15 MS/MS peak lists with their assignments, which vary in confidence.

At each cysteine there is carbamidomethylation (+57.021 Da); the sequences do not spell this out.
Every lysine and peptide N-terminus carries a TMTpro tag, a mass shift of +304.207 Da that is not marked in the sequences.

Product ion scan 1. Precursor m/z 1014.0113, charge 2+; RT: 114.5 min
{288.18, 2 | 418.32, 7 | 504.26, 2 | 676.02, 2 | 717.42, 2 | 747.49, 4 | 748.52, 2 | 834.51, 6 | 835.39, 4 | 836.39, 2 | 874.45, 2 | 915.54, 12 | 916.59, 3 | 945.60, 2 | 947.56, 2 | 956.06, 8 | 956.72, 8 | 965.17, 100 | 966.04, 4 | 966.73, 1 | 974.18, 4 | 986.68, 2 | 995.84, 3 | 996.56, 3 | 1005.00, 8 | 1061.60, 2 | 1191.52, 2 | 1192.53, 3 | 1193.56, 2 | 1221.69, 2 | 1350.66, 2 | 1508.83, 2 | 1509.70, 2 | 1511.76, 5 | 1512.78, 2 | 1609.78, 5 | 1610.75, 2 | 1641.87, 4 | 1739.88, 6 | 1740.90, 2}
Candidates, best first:
#1 LPSGSGAAS(+79.97)PTGSAVDIR 85%
Assignments:
- 288.18: y2
- 418.32: b1
- 717.42: y7
- 915.54: y9
- 916.59: y9 13C
- 945.60: b8
- 965.17: precursor-H3PO4²⁺
- 1005.00: precursor-H2O²⁺
- 1192.53: b10-NH3
- 1193.56: b10-NH3 13C
- 1508.83: b14-NH3
- 1509.70: b14-NH3 13C
- 1511.76: y17-H3PO4
- 1609.78: y17
- 1610.75: y17 13C
- 1641.87: b16-H3PO4
- 1739.88: b16
- 1740.90: b16 13C

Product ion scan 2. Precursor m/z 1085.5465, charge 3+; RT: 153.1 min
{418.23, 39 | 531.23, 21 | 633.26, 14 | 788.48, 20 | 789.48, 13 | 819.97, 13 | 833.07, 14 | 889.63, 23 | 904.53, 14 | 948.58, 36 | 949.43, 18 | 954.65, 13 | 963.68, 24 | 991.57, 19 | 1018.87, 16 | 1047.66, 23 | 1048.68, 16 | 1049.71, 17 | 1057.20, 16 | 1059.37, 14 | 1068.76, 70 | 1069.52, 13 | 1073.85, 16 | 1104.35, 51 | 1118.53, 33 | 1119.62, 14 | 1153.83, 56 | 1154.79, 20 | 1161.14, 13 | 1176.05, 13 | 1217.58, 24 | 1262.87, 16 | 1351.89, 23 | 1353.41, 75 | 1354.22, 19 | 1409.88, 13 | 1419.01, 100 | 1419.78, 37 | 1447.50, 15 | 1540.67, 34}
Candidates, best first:
#1 ISGNLDSPEGGFDAIMQVAVCGSLIGWR via the M+1 peak 65%
#2 ISGNLDSPEGGFDAIMQ(+0.98)VAVCGSLIGWR 25%
Assignments, assuming the first:
- 418.23: y3
- 531.23: y4
- 788.48: y7
- 833.07: b14²⁺
- 889.63: b15²⁺
- 904.53: b6
- 948.58: y8
- 949.43: y8 13C
- 991.57: b7
- 1018.87: y19²⁺ or b17²⁺
- 1047.66: y9
- 1048.68: y9 13C
- 1068.76: b18²⁺
- 1104.35: b19²⁺
- 1118.53: y10
- 1119.62: y10 13C
- 1153.83: b20²⁺
- 1176.05: y22²⁺
- 1217.58: y11 or b9
- 1353.41: b24-H2O²⁺
- 1409.88: b25-H2O²⁺ or y27-H2O²⁺
- 1419.01: b25²⁺ or y27²⁺
- 1447.50: b26²⁺
- 1540.67: b27²⁺

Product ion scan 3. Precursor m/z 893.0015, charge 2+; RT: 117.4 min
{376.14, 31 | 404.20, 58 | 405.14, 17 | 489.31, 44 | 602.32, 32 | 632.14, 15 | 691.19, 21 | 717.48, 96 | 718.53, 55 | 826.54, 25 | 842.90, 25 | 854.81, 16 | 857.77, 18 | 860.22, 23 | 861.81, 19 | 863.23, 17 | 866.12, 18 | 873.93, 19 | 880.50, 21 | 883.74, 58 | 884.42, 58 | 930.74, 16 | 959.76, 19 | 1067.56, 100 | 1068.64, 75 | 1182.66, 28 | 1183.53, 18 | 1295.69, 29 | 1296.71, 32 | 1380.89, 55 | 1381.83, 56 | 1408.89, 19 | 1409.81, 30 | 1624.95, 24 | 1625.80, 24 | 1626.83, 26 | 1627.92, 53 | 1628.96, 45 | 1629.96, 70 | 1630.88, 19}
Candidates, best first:
#1 ALLDLQ(+0.98)GHLDAASR 60%
#2 ALLDLQGHLDAASR via the M+1 peak 30%
Assignments, assuming the first:
- 376.14: b1
- 404.20: y4
- 405.14: y4 13C
- 489.31: b2
- 602.32: b3
- 632.14: y6
- 717.48: b4
- 718.53: b4 13C
- 826.54: y8
- 883.74: precursor-H2O²⁺
- 959.76: b6
- 1296.71: y12
- 1381.83: b10
- 1409.81: y13

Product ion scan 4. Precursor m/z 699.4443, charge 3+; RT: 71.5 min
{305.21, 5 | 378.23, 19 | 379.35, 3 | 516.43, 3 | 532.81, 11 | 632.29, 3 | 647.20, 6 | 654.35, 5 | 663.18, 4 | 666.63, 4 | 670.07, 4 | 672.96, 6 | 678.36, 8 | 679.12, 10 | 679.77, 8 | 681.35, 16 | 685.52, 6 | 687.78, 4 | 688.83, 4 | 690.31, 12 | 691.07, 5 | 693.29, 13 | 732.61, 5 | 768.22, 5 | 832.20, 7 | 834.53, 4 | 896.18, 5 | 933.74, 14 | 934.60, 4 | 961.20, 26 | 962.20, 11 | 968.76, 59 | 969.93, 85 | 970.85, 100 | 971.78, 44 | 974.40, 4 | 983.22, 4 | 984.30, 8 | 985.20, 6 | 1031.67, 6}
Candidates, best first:
#1 QQAKPVKVER via the M+1 peak 90%
Assignments:
- 516.43: y6²⁺
- 532.81: b4²⁺
- 632.29: b3
- 693.29: precursor-H2O³⁺
- 732.61: y7²⁺
- 768.22: y8²⁺
- 832.20: y9²⁺
- 961.20: b9²⁺
- 1031.67: y6

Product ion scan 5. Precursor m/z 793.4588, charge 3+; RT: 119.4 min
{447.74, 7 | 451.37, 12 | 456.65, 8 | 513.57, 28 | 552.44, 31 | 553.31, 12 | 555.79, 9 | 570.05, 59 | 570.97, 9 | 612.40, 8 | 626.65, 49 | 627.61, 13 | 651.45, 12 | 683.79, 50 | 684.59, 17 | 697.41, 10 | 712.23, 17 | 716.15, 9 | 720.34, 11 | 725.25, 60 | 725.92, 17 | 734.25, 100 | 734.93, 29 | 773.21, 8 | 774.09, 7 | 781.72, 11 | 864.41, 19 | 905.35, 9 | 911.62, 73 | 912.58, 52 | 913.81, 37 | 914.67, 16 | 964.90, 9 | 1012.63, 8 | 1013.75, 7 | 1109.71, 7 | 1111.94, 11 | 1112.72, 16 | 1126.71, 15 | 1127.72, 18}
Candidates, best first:
#1 QGPLHGMLIN(+0.98)TPYVTK 50%
#2 Q(+0.98)GPLHGMLINTPYVTK 20%
#3 QGPLHGMLINTPYVTK via the M+1 peak 20%
Assignments, assuming the first:
- 447.74: b6²⁺
- 451.37: y1
- 513.57: b7²⁺
- 552.44: y2
- 553.31: y2 13C
- 570.05: b8²⁺
- 626.65: b9²⁺
- 651.45: y3
- 683.79: b10²⁺
- 734.25: b11²⁺ or y10-H2O²⁺
- 864.41: b13²⁺
- 911.62: y5
- 912.58: y5 13C
- 964.90: b15²⁺ or y15-H2O²⁺
- 1012.63: y6
- 1109.71: y7-H2O
- 1127.72: y7

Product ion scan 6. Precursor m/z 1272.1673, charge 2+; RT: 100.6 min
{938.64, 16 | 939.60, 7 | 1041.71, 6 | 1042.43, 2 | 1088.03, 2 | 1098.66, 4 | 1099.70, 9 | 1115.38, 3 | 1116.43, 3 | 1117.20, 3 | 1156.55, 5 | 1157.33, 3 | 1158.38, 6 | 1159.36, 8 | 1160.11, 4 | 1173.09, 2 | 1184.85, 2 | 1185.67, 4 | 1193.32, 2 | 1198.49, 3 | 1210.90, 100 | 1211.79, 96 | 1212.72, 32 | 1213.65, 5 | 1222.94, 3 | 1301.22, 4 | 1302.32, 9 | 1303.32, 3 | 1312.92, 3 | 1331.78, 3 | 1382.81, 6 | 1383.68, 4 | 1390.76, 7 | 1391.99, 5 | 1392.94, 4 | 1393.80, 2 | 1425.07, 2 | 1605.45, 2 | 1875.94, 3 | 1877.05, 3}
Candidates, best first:
#1 ELSQNTDESGLNDEAIAK via the M+1 peak 45%
#2 QQTALHCPFDFPQAPLRGR 15%
#3 ELSQN(+0.98)TDESGLNDEAIAK 10%
Assignments, assuming the first: no ion series assigned

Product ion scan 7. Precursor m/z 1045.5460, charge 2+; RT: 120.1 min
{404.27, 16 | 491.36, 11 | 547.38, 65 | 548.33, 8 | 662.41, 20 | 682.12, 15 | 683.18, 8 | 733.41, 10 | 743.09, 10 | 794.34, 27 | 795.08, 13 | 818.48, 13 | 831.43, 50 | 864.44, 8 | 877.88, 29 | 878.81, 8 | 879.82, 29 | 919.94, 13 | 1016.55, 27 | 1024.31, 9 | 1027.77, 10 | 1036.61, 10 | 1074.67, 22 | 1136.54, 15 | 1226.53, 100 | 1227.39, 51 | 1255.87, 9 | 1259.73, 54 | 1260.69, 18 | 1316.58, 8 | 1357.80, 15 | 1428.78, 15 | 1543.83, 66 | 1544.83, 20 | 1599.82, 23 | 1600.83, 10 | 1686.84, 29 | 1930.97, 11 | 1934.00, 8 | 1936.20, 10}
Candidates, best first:
#1 VSPQDANPLMAN(+0.98)GTLTR 99%
Assignments:
- 404.27: b1
- 491.36: b2
- 547.38: y5
- 548.33: y5 13C
- 662.41: y6
- 733.41: y7
- 743.09: y14-H2O²⁺
- 831.43: b5
- 864.44: y8
- 1016.55: b7
- 1036.61: precursor-H2O²⁺
- 1074.67: y10
- 1226.53: b9
- 1227.39: b9 13C
- 1259.73: y12
- 1260.69: y12 13C
- 1357.80: b10
- 1428.78: b11
- 1543.83: b12
- 1544.83: b12 13C
- 1599.82: y15
- 1686.84: y16

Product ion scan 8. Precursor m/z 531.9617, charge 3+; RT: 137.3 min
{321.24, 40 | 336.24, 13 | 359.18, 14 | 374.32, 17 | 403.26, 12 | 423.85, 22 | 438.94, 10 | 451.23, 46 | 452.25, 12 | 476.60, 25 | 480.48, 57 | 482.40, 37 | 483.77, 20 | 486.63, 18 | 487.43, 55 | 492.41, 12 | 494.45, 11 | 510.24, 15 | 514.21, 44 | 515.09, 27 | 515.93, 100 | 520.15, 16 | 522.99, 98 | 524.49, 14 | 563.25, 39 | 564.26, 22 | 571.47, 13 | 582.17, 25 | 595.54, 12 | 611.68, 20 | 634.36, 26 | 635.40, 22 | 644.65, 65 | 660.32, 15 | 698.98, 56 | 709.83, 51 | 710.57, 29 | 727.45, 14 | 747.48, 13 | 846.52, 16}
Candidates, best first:
#1 LDALEIACEVR via the M+1 peak 99%
Assignments:
- 374.32: y6²⁺
- 403.26: y3
- 423.85: b5²⁺
- 438.94: y7²⁺
- 480.48: b6²⁺
- 515.93: b7²⁺
- 563.25: y4
- 634.36: y5
- 660.32: b9²⁺
- 709.83: b10²⁺
- 747.48: y6
- 846.52: b5

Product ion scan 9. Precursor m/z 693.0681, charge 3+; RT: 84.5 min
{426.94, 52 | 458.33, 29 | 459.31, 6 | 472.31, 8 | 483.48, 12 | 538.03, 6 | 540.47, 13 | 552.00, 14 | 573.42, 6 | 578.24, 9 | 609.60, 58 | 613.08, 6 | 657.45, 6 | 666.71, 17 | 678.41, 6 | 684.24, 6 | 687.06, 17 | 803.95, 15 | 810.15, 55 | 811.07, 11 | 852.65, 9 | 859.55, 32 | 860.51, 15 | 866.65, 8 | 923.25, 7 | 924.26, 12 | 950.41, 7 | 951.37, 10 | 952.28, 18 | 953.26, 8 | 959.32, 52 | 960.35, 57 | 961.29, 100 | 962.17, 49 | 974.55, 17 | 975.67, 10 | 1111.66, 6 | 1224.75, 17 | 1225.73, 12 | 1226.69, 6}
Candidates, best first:
#1 KDLHDANTDLIGR via the M+1 peak 99%
Assignments:
- 426.94: b2²⁺
- 458.33: y4
- 459.31: y4 13C
- 483.48: b3²⁺
- 540.47: b9³⁺
- 552.00: b4²⁺
- 573.42: y5
- 578.24: b10³⁺
- 609.60: b5²⁺
- 613.08: y11²⁺
- 657.45: y6-NH3
- 687.06: precursor-H2O³⁺
- 810.15: b9²⁺
- 852.65: b2
- 859.55: y8
- 860.51: y8 13C
- 866.65: b10²⁺
- 923.25: b11²⁺
- 951.37: b12²⁺
- 974.55: y9
- 975.67: y9 13C
- 1111.66: y10
- 1224.75: y11
- 1225.73: y11 13C

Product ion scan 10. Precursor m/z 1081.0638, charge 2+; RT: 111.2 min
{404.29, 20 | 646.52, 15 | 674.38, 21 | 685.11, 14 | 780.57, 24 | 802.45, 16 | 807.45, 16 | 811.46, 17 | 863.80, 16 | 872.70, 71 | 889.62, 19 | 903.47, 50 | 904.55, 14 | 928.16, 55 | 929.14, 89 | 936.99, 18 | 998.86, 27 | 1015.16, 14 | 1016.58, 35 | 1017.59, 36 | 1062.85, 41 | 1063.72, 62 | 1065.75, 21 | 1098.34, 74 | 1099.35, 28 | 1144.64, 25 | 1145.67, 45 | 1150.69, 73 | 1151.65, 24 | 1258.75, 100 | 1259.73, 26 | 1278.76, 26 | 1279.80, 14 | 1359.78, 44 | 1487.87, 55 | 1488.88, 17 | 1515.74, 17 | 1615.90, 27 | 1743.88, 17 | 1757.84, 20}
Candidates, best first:
#1 VEIDQQQLTQQQLN(+0.98)GN 95%
Assignments:
- 404.29: b1
- 646.52: b3
- 674.38: y6
- 802.45: y7
- 889.62: b5
- 903.47: y8
- 904.55: y8 13C
- 1016.58: y9
- 1017.59: b6
- 1144.64: y10
- 1145.67: b7
- 1258.75: b8
- 1259.73: b8 13C
- 1359.78: b9
- 1487.87: b10
- 1488.88: b10 13C
- 1515.74: y13
- 1615.90: b11
- 1743.88: b12
- 1757.84: y15

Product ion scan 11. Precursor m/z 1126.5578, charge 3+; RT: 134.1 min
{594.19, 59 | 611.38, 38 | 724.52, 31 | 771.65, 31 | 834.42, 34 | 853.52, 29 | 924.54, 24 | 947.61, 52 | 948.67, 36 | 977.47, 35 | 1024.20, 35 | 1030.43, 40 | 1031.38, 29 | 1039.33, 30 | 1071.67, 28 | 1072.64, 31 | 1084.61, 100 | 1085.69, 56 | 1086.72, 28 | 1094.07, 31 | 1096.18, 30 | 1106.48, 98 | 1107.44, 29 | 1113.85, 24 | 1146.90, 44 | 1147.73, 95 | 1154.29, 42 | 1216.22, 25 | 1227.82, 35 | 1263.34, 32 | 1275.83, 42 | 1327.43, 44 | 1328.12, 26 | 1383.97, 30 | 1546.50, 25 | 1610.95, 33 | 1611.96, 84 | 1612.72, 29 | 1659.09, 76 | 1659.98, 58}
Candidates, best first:
#1 TSAAQAIHPGCGFLSEN(+0.98)MEFAELCK 80%
Assignments:
- 611.38: y2
- 724.52: y3
- 834.42: b6
- 853.52: y4
- 924.54: y5
- 947.61: b7
- 948.67: b7 13C
- 1024.20: b17²⁺
- 1071.67: y6
- 1084.61: b8
- 1085.69: b8 13C
- 1147.73: y17²⁺
- 1154.29: b19²⁺
- 1216.22: y18²⁺
- 1227.82: b20²⁺
- 1263.34: b21²⁺

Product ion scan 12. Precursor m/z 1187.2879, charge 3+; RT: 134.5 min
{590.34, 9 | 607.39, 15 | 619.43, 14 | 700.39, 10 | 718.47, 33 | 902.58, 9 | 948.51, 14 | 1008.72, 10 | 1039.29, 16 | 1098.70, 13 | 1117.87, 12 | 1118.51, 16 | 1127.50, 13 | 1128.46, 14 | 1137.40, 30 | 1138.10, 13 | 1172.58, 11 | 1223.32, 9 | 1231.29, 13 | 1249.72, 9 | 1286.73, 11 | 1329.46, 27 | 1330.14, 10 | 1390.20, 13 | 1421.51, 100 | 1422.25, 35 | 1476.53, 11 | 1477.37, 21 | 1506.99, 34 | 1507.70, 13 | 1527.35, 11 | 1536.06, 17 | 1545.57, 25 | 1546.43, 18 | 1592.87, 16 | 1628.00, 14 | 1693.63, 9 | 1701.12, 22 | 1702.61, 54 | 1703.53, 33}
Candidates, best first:
#1 ALTQPSPVSTPSSVQFFLQEDDSADRK via the M+1 peak 55%
#2 ALTQPSPVSTPSSVQ(+0.98)FFLQEDDSADRK 20%
#3 ALTQPSPVSTPSSVQFFLQ(+0.98)EDDSADRK 15%
Assignments, assuming the first:
- 590.34: b3
- 607.39: y2
- 700.39: b4-H2O
- 718.47: b4
- 902.58: b6
- 1098.70: b8
- 1137.40: y17²⁺
- 1231.29: y19²⁺
- 1286.73: b10
- 1329.46: y21²⁺
- 1421.51: y23²⁺
- 1536.06: y25²⁺
- 1628.00: y11

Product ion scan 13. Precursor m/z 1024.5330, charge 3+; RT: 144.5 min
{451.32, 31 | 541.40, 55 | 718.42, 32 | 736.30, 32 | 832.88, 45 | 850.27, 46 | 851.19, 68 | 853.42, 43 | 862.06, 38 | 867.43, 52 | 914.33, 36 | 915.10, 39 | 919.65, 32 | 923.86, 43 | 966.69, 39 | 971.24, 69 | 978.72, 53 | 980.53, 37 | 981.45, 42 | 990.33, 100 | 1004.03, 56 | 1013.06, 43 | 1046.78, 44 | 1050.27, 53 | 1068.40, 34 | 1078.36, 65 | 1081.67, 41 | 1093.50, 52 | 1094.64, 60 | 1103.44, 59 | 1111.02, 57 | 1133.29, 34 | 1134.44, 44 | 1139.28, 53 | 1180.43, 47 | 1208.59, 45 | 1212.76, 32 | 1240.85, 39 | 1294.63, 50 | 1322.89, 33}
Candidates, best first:
#1 LIGQHLN(+0.98)GLGLNQTVDLLMQESGCR 80%
Assignments:
- 541.40: b7²⁺
- 736.30: y6
- 832.88: b13²⁺
- 853.42: b5
- 867.43: y7
- 966.69: b6
- 980.53: y8
- 990.33: b16²⁺
- 1046.78: b17²⁺
- 1081.67: b7
- 1093.50: y9
- 1103.44: b18²⁺
- 1208.59: y10

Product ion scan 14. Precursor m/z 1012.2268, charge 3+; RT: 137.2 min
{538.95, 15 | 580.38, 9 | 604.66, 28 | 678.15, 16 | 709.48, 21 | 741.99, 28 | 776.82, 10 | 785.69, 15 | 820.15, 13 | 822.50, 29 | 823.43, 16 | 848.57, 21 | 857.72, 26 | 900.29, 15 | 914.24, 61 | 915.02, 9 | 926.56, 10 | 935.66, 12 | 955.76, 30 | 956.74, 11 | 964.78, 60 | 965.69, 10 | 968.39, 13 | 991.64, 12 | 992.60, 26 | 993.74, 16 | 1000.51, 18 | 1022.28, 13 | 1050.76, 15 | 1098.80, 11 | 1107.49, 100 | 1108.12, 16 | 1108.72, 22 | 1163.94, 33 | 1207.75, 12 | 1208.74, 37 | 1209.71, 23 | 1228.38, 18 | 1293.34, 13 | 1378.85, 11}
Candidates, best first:
#1 GPHLANSILFQSSGLTN(+0.98)GIIEEK 95%
Assignments:
- 580.38: y2
- 678.15: b10²⁺
- 709.48: y3 or b4
- 741.99: b11²⁺
- 785.69: b12²⁺
- 820.15: b13-H2O²⁺
- 822.50: y4
- 823.43: y4 13C
- 848.57: b14-H2O²⁺
- 857.72: b14²⁺
- 914.24: b15²⁺
- 935.66: y5
- 955.76: b16-H2O²⁺
- 964.78: b16²⁺
- 992.60: y6
- 993.74: y6 13C
- 1022.28: b17²⁺
- 1050.76: b18²⁺
- 1107.49: b19²⁺ or y7
- 1163.94: y19²⁺ or b20²⁺
- 1207.75: b9
- 1208.74: y8
- 1209.71: y8 13C
- 1228.38: b21²⁺
- 1378.85: y10

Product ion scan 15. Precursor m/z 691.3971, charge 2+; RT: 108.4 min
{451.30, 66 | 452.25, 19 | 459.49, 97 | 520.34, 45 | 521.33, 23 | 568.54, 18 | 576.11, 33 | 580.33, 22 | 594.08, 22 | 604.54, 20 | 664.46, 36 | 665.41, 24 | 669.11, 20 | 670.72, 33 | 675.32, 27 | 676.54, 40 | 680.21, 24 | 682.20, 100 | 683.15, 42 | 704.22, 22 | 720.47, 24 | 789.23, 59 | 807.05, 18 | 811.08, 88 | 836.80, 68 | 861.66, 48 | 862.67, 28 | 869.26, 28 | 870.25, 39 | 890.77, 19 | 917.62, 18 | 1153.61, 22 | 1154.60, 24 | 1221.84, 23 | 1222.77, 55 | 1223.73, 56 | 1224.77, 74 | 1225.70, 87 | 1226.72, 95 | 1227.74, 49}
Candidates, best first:
#1 SVLQETFPR via the M+1 peak 25%
Assignments:
- 520.34: y4
- 604.54: b3
- 682.20: precursor-H2O²⁺
- 861.66: b5
- 862.67: b5 13C

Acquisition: Sample organism: Homo sapiens. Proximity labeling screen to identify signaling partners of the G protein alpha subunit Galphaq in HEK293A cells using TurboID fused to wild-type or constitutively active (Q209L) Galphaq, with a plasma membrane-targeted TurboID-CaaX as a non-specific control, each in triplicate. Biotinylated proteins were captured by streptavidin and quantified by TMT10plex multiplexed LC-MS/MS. Conditions of this sample: strain: HEK293A; material: cells; extract: streptavidin pulldown of biotinylated proteins; multiplexed conditions: Galphaq(Q209L)-TurboID, Galphaq(wild type)-TurboID, TurboID-CaaX control. The protein sample was treated with trypsin for digestion. Instrument: Orbitrap Fusion, CID. Fragment masses are of low resolution, good to about 0.5 m/z.